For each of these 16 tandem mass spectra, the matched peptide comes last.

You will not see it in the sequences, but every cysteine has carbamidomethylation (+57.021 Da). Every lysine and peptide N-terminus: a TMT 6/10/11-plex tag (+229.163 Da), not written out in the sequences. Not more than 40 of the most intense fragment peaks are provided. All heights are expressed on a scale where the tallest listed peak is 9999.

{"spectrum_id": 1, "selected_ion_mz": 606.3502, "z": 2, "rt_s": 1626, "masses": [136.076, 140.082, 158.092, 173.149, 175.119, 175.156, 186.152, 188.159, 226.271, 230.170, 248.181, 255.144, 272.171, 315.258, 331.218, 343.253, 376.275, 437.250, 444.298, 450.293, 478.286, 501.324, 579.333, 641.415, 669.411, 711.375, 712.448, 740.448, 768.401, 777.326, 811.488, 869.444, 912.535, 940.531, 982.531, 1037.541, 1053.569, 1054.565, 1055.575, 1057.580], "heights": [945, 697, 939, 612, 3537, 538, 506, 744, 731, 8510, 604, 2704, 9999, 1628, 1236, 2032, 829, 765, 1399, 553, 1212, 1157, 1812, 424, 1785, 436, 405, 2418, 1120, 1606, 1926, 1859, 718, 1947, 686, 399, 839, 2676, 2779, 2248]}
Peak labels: 175.12 y1+ +R, 272.17 y2+ +P, 711.38 y7+, 768.40 y8+ +G, 869.44 y9+ +T, 343.25 b1+ +L, 444.30 b2+ +T, 501.32 b3+ +G, 669.41 b5+ +PA, 740.45 b6+ +A, 811.49 b7+ +A, 940.53 b8+ +E, 158.09 y1-NH3+, 255.14 y2-NH3+, 315.26 a1+, 641.42 a5+, 912.54 a8+, 230.17 cleaved tag
Putative peptide: LTGPAAAEPR
Probability: 0.99
Other possibilities: nothing close
Modified residues: only the fixed ones | Error: -1.2 ppm | Cleavages seen: 8 of 9 | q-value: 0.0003 | Source protein: Lysophosphatidylserine lipase ABHD12 (ABHD12, Q8N2K0) | Protein positions: 42-51 | Protein's organism: Homo sapiens

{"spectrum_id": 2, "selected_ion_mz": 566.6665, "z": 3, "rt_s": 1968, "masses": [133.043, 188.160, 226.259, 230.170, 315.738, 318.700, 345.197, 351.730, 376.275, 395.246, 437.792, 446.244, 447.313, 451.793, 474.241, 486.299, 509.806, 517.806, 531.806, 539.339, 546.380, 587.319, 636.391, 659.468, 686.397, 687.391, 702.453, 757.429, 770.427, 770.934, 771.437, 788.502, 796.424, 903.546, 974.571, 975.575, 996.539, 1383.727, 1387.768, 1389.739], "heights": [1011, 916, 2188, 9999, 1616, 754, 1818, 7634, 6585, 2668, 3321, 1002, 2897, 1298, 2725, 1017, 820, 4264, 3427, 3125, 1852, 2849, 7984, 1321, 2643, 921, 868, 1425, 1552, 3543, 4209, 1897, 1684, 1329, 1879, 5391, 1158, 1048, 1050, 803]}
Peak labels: 376.28 y1+ +K, 539.34 y2+ +Y, 636.39 y3+ +P, 318.70 y3++, 796.42 y4+ +C, 996.54 y6+ +SL, 702.45 b2+ +KD, 351.73 b2++, 395.25 b3++ +S, 451.79 b4++ +L, 531.81 b5++ +C, 133.04 imm(C(cam)), 230.17 cleaved tag
Putative peptide: KDSLCPYK
Probability: 0.99
Other possibilities: nothing close
Modified residues: only the fixed ones | Error: -0.8 ppm | Cleavages seen: 6 of 7 | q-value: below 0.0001 | Source protein: EGF domain-specific O-linked N-acetylglucosamine transferase (EOGT, Q5NDL2) | Protein positions: 63-70 | Protein's organism: Homo sapiens

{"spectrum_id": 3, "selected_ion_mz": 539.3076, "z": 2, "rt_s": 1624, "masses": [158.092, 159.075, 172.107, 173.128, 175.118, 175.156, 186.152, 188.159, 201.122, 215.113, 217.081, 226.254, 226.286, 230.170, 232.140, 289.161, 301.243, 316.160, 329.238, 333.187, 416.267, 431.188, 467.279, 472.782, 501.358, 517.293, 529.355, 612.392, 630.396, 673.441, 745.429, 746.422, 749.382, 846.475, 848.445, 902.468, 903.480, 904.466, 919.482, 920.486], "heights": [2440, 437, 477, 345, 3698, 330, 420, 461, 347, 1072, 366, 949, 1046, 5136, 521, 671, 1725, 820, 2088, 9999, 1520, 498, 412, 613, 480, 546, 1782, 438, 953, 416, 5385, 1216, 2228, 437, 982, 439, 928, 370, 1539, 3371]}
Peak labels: 175.12 y1+ +R, 232.14 y2+ +G, 333.19 y3+ +T, 749.38 y7+, 329.24 b1+ +V, 416.27 b2+ +S, 529.36 b3+ +L, 630.40 b4+ +T, 745.43 b5+ +D, 846.48 b6+ +T, 158.09 y1-NH3+, 215.11 y2-NH3+, 316.16 y3-NH3+, 431.19 y4-NH3+, 612.39 b4-H2O+, 301.24 a1+, 501.36 a3+, 159.08 internal TG, 173.13 internal SL-CO, 201.12 internal SL, 217.08 internal TD, 230.17 cleaved tag
Putative peptide: VSLTDTGR
Probability: 0.99
Other possibilities: nothing close
Modified residues: only the fixed ones | Error: -2.1 ppm | Cleavages seen: 7 of 7 | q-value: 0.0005 | Source protein: Type-1 angiotensin II receptor-associated protein (AGTRAP, Q6RW13) | Protein positions: 79-86 | Protein's organism: Homo sapiens

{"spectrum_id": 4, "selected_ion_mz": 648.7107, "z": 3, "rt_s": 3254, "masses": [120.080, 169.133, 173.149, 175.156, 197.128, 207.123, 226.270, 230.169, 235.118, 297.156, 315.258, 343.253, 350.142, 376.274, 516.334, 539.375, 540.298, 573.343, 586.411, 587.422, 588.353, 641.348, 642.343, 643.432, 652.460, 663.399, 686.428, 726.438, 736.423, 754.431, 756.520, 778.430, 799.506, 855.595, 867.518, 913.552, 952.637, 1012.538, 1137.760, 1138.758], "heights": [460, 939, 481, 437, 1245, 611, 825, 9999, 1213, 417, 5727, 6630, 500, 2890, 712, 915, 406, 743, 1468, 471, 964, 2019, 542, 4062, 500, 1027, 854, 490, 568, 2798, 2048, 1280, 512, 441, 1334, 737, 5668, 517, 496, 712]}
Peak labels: 376.27 y1+ +K, 588.35 y3+ +PD, 573.34 b3+ +EIT, 686.43 b4+ +I, 799.51 b5+ +I, 913.55 b6+ +N, 120.08 imm(F), 230.17 cleaved tag
Putative peptide: EITIINPAQFPDK
Probability: 0.85
Other possibilities: nothing close
Modified residues: only the fixed ones | Error: -1.6 ppm | Cleavages seen: 6 of 12 | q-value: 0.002 | Source protein: Translation factor GUF1, mitochondrial (GUF1, Q8N442) | Protein positions: 451-463 | Protein's organism: Homo sapiens

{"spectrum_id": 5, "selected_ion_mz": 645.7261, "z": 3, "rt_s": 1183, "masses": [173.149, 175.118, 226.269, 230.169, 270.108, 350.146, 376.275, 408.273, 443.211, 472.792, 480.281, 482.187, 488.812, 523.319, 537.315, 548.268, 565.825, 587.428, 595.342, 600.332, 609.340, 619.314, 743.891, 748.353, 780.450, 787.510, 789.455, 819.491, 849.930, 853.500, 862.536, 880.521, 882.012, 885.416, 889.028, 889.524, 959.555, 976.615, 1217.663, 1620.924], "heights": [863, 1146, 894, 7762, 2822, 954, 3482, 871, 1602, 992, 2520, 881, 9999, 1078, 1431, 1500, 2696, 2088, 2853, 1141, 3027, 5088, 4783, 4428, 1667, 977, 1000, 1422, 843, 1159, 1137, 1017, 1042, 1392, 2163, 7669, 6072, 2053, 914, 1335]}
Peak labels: 376.28 y1+ +K, 976.62 y5+, 488.81 y5++, 587.43 b1+ +K, 787.51 b3+ +AE, 959.56 b5+ +GD, 480.28 b5++, 780.45 b9++, 537.32 y6-H2O++, 565.83 y7-H2O++, 230.17 cleaved tag
Putative peptide: KAEGDAKGDK
Probability: 0.90
Other possibilities: nothing close
Modified residues: only the fixed ones | Error: -2.2 ppm | Cleavages seen: 4 of 9 | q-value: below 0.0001 | Source protein: Non-histone chromosomal protein HMG-17 (HMGN2, P05204) | Protein positions: 5-14 | Protein's organism: Homo sapiens

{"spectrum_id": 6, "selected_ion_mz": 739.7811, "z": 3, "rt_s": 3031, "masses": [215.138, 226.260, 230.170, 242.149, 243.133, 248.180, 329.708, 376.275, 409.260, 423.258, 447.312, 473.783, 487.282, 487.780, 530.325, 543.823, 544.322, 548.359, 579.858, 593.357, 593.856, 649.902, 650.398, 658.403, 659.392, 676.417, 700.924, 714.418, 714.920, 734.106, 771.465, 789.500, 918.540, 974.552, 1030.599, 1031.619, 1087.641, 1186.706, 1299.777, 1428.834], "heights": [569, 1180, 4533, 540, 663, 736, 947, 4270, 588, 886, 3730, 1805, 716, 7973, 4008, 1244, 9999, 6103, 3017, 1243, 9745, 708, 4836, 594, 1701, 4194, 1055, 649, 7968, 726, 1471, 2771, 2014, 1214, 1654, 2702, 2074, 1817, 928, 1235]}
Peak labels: 376.28 y1+ +K, 447.31 y2+ +A, 548.36 y3+ +T, 676.42 y4+ +Q, 789.50 y5+ +L, 918.54 y6+ +E, 1031.62 y7+ +L, 423.26 b3++ +EKE, 974.55 b4+ +E, 487.78 b4++, 1087.64 b5+ +L, 544.32 b5++, 1186.71 b6+ +V, 593.86 b6++, 650.40 b7++ +L, 1428.83 b8+ +E, 714.92 b8++, 771.47 b9++ +L, 658.40 y4-H2O+, 659.39 y4-NH3+, 329.71 y4-H2O++, 734.11 precursor-NH3+++, 215.14 internal EL-CO, 242.15 internal LQ, 243.13 internal EL, 230.17 cleaved tag
Putative peptide: EKEELVLELQTAK
Probability: 0.99
Other possibilities: nothing close
Modified residues: only the fixed ones | Error: -1.0 ppm | Cleavages seen: 10 of 12 | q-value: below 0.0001 | Source protein: Chromosome-associated kinesin KIF4A (KIF4A, O95239) | Protein positions: 574-586 | Protein's organism: Homo sapiens

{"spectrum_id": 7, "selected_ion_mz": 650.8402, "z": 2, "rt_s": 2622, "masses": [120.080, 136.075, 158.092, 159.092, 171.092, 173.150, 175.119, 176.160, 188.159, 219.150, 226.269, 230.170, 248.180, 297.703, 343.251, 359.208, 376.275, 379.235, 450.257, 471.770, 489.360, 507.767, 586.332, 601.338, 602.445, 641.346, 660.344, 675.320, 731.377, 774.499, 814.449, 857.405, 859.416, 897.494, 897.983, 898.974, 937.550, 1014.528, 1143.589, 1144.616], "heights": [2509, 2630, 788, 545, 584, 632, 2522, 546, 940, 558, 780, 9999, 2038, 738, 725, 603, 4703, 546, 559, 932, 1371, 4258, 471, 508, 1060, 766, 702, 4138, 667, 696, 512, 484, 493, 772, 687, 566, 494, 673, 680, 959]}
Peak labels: 175.12 y1+ +R, 641.35 y5+, 359.21 b1+ +E, 660.34 b4+ +SVD, 731.38 b5+ +A, 158.09 y1-NH3+, 120.08 imm(F), 230.17 cleaved tag
Putative peptide: ESVDAFTFR
Probability: 0.98
Other possibilities: nothing close
Modified residues: only the fixed ones | Error: -0.3 ppm | Cleavages seen: 4 of 8 | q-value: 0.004 | Source protein: Kelch-like protein 26 (KLHL26, Q53HC5) | Protein positions: 182-190 | Protein's organism: Homo sapiens

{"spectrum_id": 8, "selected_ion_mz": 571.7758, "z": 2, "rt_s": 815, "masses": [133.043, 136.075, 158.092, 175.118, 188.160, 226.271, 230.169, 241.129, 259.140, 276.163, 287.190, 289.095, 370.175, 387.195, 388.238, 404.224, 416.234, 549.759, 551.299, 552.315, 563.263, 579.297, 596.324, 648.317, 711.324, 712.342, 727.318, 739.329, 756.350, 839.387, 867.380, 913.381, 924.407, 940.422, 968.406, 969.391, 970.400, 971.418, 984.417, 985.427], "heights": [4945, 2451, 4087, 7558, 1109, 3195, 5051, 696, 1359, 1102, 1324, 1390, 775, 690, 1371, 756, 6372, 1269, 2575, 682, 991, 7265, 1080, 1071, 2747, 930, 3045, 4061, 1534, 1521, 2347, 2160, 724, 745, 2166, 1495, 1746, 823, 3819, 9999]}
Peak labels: 175.12 y1+ +R, 276.16 y2+ +T, 404.22 y3+ +Q, 727.32 y5+ +YC, 287.19 b1+ +G, 416.23 b2+ +E, 579.30 b3+ +Y, 739.33 b4+ +C, 867.38 b5+ +Q, 158.09 y1-NH3+, 259.14 y2-NH3+, 387.20 y3-NH3+, 388.24 a2+, 551.30 a3+, 839.39 a5+, 563.26 precursor-NH3++, 289.10 internal CQ, 133.04 imm(C(cam)), 136.08 imm(Y), 230.17 cleaved tag
Putative peptide: GEYCQTR
Probability: 0.99
Other possibilities: nothing close
Modified residues: only the fixed ones | Error: -1.6 ppm | Cleavages seen: 6 of 6 | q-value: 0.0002 | Source protein: E3 ubiquitin-protein ligase RING1 (RING1, Q06587) | Protein positions: 276-282 | Protein's organism: Homo sapiens

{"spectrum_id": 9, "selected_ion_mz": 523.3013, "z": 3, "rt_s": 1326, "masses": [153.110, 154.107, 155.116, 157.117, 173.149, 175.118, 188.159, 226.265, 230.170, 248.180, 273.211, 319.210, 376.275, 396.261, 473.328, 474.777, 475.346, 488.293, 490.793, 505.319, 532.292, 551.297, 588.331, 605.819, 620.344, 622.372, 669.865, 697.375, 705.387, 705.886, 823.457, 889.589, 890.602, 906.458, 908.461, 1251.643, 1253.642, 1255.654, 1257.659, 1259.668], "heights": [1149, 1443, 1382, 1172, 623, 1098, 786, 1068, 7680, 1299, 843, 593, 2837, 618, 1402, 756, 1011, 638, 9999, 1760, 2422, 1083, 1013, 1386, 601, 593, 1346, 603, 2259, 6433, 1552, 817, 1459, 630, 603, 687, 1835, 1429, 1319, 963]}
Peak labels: 376.28 y1+ +K, 505.32 y2+ +E, 620.34 y3+ +D, 474.78 b4++, 532.29 b5++ +D, 488.29 y2-NH3+, 230.17 cleaved tag
Putative peptide: TMKEDEK
Probability: 0.90
Other possibilities: nothing close
Modified residues: only the fixed ones | Error: -4.8 ppm | Cleavages seen: 3 of 6 | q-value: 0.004 | Source protein: Apoptosis-inducing factor 1, mitochondrial (AIFM1, O95831) | Protein positions: 87-93 | Protein's organism: Homo sapiens

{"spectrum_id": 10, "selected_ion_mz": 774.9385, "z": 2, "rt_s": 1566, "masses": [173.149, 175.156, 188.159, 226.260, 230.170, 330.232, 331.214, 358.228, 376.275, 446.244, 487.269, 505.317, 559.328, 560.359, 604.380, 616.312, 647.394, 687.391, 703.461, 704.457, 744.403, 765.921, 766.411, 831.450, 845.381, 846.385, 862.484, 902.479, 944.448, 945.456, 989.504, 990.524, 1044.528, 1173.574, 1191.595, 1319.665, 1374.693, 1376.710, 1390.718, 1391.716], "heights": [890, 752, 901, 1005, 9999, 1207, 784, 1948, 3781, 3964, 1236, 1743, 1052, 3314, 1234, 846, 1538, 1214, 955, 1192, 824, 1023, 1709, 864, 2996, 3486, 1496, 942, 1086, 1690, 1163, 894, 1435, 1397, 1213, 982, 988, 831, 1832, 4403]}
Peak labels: 376.28 y1+ +K, 560.36 y3+ +PS, 647.39 y4+ +S, 862.48 y7+ +GSA, 990.52 y8+ +Q, 331.21 b1+ +T, 446.24 b2+ +D, 559.33 b3+ +L, 687.39 b4+ +Q, 744.40 b5+ +G, 831.45 b6+ +S, 902.48 b7+ +A, 989.50 b8+ +S, 1173.57 b10+ +PS, 487.27 y8-NH3++, 765.92 precursor-H2O++, 766.41 precursor-NH3++, 230.17 cleaved tag
Putative peptide: TDLQGSASPSK
Probability: 0.90
Other possibilities: nothing close
Modified residues: only the fixed ones | Error: +4.1 ppm | Cleavages seen: 9 of 10 | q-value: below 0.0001 | Source protein: Phosphofurin acidic cluster sorting protein 1 (PACS1, Q6VY07) | Protein positions: 488-498 | Protein's organism: Homo sapiens

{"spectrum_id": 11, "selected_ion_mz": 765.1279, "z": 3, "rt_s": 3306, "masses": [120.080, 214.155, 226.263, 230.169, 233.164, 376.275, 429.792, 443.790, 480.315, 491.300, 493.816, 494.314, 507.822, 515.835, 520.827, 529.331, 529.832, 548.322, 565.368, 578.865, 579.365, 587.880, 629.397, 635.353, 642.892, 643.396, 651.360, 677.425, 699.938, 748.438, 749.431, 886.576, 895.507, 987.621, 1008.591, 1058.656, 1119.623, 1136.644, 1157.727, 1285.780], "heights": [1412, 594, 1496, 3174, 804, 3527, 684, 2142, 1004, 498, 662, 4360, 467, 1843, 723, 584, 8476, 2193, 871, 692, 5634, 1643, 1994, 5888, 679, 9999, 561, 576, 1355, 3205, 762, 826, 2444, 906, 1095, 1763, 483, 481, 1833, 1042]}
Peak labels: 376.28 y1+ +K, 491.30 y2+ +D, 548.32 y3+ +G, 635.35 y4+ +S, 748.44 y5+ +I, 895.51 y6+ +F, 1008.59 y7+ +L, 1136.64 y8+ +Q, 886.58 b4+, 443.79 b4++, 987.62 b5+ +T, 494.31 b5++, 1058.66 b6+ +A, 529.83 b6++, 1157.73 b7+ +V, 579.37 b7++, 1285.78 b8+ +Q, 643.40 b8++, 699.94 b9++ +L, 1119.62 y8-NH3+, 520.83 b6-H2O++, 120.08 imm(F), 230.17 cleaved tag
Putative peptide: KVAETAVQLFISGDK
Probability: 0.99
Other possibilities: nothing close
Modified residues: only the fixed ones | Error: -1.9 ppm | Cleavages seen: 11 of 14 | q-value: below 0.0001 | Source protein: Eukaryotic peptide chain release factor subunit 1 (ETF1, P62495) | Protein positions: 204-218 | Protein's organism: Homo sapiens

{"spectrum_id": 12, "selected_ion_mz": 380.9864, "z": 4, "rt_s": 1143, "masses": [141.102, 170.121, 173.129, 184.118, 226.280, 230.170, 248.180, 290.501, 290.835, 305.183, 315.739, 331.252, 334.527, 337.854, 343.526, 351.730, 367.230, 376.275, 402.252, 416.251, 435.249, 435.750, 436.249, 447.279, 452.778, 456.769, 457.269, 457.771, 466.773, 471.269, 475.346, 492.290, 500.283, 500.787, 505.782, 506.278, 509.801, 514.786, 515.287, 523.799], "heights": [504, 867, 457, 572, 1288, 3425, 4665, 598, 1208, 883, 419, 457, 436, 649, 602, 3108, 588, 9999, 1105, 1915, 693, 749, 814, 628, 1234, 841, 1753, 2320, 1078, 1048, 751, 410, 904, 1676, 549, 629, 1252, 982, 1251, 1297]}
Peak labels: 376.28 y1+ +K, 475.35 y2+ +V, 351.73 b2++ +KD, 416.25 b3++ +E, 466.77 b4++ +T, 523.80 b5++ +N, 457.77 b4-H2O++, 514.79 b5-H2O++, 515.29 b5-NH3++, 230.17 cleaved tag
Putative peptide: KDETNVK
Probability: 0.98
Other possibilities: nothing close
Modified residues: only the fixed ones | Error: -0.9 ppm | Cleavages seen: 5 of 6 | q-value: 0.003 | Source protein: Heterogeneous nuclear ribonucleoproteins C1/C2 (HNRNPC, P07910) | Protein positions: 244-250 | Protein's organism: Homo sapiens

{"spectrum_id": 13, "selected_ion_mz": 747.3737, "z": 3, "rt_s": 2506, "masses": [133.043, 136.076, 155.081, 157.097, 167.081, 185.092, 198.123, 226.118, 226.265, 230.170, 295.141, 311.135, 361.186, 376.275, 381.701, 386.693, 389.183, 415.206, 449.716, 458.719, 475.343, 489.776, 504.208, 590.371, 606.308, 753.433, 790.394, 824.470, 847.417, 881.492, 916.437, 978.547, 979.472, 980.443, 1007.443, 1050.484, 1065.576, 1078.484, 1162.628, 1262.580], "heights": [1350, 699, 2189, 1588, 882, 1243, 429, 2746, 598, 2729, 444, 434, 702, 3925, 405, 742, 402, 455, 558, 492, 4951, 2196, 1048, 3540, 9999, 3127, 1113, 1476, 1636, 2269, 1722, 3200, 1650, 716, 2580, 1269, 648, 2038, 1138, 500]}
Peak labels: 376.28 y1+ +K, 475.34 y2+ +V, 590.37 y3+ +D, 753.43 y4+ +Y, 824.47 y5+ +A, 881.49 y6+ +G, 978.55 y7+ +P, 489.78 y7++, 1065.58 y8+ +S, 1162.63 y9+ +P, 606.31 b3+ +FND, 790.39 b5+ +PS, 847.42 b6+ +G, 1007.44 b7+ +C, 1078.48 b8+ +A, 1050.48 a8+, 155.08 internal PG, 157.10 internal PS-CO, 167.08 internal PS-H2O, 185.09 internal PS, 226.12 internal PGA, 389.18 internal PGAY, 504.21 internal PGAYD, 133.04 imm(C(cam)), 136.08 imm(Y), 230.17 cleaved tag
Putative peptide: FNDPSGCAPSPGAYDVK
Probability: 0.99
Other possibilities: nothing close
Modified residues: only the fixed ones | Error: +0.3 ppm | Cleavages seen: 13 of 16 | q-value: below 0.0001 | Source protein: Hyaluronan mediated motility receptor (HMMR, O75330) | Protein positions: 11-27 | Protein's organism: Homo sapiens

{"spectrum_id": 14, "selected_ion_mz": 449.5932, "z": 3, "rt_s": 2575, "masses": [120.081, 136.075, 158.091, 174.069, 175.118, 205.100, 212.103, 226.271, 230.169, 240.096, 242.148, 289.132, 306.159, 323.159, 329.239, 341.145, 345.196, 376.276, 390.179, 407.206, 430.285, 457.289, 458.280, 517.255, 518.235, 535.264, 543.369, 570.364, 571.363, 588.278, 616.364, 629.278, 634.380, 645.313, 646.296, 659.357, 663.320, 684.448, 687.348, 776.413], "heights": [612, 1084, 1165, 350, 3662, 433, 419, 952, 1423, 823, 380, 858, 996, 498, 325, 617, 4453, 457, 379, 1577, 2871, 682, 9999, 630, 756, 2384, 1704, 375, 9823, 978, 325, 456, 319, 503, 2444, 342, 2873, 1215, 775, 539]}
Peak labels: 175.12 y1+ +R, 306.16 y2+ +M, 407.21 y3+ +T, 535.26 y4+ +Q, 663.32 y5+ +Q, 776.41 y6+ +I, 345.20 b1+ +D, 458.28 b2+ +L, 571.36 b3+ +L, 684.45 b4+ +I, 158.09 y1-NH3+, 289.13 y2-NH3+, 390.18 y3-NH3+, 517.26 y4-H2O+, 518.24 y4-NH3+, 645.31 y5-H2O+, 646.30 y5-NH3+, 323.16 y5-H2O++, 430.29 a2+, 543.37 a3+, 242.15 internal IQ, 230.17 cleaved tag
Putative peptide: DLLIQQTMR
Probability: 0.99
Other possibilities: nothing close
Modified residues: only the fixed ones | Error: -1.0 ppm | Cleavages seen: 8 of 8 | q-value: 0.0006 | Source protein: E3 ubiquitin-protein ligase UBR5 (UBR5, O95071) | Protein positions: 2249-2257 | Protein's organism: Homo sapiens

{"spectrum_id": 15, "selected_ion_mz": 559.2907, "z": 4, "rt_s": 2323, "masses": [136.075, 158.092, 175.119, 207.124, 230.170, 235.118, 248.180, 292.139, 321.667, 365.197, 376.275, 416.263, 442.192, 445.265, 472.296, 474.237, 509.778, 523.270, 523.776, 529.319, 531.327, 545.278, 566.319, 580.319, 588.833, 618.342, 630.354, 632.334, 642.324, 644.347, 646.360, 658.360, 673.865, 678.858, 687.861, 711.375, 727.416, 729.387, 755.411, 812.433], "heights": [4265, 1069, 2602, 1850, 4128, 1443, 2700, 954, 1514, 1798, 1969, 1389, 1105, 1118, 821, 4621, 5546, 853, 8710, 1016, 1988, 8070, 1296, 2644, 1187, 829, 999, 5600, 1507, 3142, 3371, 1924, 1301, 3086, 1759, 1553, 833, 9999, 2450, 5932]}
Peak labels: 175.12 y1+ +R, 416.26 y3+ +QI, 632.33 y5+ +SE, 729.39 y6+ +P, 365.20 y6++, 474.24 b2+ +ED, 545.28 b3+ +A, 642.32 b4+ +P, 755.41 b5+ +I, 812.43 b6+ +G, 523.78 b8++ +PH, 580.32 b9++ +L, 644.35 b10++ +Q, 687.86 b11++ +S, 158.09 y1-NH3+, 711.38 y6-H2O+, 678.86 b11-H2O++, 727.42 a5+, 207.12 internal PH-CO, 235.12 internal PH, 292.14 internal GPH, 442.19 internal PSEQ, 230.17 cleaved tag
Putative peptide: EDAPIGPHLQSMPSEQIR
Probability: 0.99
Other possibilities: nothing close
Modified residues: only the fixed ones | Error: -1.2 ppm | Cleavages seen: 13 of 17 | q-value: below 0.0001 | Source protein: Eukaryotic translation initiation factor 3 subunit A (EIF3A, Q14152) | Protein positions: 503-520 | Protein's organism: Homo sapiens

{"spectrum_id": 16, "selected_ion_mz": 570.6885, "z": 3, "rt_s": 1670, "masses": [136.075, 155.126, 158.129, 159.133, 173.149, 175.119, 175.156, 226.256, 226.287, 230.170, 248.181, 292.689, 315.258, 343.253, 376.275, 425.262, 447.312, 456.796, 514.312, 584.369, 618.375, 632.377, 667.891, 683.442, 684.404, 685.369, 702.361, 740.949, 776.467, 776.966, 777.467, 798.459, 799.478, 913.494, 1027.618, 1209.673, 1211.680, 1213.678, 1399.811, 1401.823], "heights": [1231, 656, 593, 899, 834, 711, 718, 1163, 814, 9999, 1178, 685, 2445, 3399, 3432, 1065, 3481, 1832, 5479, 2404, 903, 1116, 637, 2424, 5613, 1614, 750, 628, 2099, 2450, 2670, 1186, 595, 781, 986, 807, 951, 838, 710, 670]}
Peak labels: 376.28 y1+ +K, 447.31 y2+ +A, 584.37 y3+ +H, 292.69 y3++, 683.44 y4+ +V, 798.46 y5+ +D, 913.49 y6+ +D, 684.40 y8++ +PK, 343.25 b1+ +L, 456.80 b4++ +PKD, 1027.62 b5+ +D, 514.31 b5++, 632.38 b7++ +VH, 667.89 b8++ +A, 315.26 a1+, 685.37 internal PKDD, 230.17 cleaved tag
Putative peptide: LPKDDVHAK
Probability: 0.99
Other possibilities: nothing close
Modified residues: only the fixed ones | Error: -0.4 ppm | Cleavages seen: 7 of 8 | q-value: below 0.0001 | Source protein: DNA-dependent protein kinase catalytic subunit (PRKDC, P78527) | Protein positions: 1884-1892 | Protein's organism: Homo sapiens

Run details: The sample was taken from Homo sapiens. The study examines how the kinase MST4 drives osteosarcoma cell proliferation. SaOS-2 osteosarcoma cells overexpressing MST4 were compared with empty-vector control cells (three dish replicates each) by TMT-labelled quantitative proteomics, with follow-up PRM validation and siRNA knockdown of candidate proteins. The protease here was trypsin. Setup: Orbitrap Fusion, HCD.